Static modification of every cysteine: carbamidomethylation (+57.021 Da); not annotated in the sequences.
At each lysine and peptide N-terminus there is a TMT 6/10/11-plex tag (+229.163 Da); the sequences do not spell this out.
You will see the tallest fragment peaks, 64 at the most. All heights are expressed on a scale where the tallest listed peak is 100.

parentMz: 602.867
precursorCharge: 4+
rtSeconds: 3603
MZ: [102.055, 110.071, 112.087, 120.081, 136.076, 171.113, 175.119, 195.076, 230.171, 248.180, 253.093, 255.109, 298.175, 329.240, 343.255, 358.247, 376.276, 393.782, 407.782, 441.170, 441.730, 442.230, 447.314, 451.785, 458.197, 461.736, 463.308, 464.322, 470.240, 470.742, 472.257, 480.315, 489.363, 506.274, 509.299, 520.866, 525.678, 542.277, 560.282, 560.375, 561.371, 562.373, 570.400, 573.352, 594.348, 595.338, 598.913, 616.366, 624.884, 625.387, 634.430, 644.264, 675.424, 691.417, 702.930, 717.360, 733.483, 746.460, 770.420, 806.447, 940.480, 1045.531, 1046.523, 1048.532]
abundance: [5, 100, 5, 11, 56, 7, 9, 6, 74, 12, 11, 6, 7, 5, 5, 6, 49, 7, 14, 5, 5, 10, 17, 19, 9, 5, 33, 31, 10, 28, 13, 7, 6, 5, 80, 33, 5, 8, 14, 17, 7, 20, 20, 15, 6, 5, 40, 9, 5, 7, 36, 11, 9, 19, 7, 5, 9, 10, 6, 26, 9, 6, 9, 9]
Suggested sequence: KQVLLVGAPTHDEVSK
ID confidence: 99%
Molecular formula: C100[13C]12H189N24[15N]3O30
Monoisotopic mass: 2407.4407 Da
Bonds covered: 13 of 15
Protein match: Phosphatidylinositol-glycan-specific phospholipase D (GPLD1, A0A8P0PCS1)
Position in protein: 665-680
Neutral mass: 2407.439 Da
Residues the ladder does not order: K1-Q2, P9-T10
Peak annotations:
ion	m/z
Imm-E	102.055
Imm-H	110.071
tag ion	230.171
internal HD	253.093
b2++	358.247
y1+	376.276
b3++	407.782
y2+	463.308
b4++	464.322
y6++	472.257
b5++	520.866
y3+	562.373
b6++	570.400
b12+++	573.352
b7++	598.913
b13+++	616.366
b8++	634.430
y4+	691.417
b10++	733.483
y5+	806.447

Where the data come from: The sample derives from Canis lupus. Sample conditions: material: serum. Proteins were subjected to digestion with trypsin. For these measurements the instrument was Q Exactive.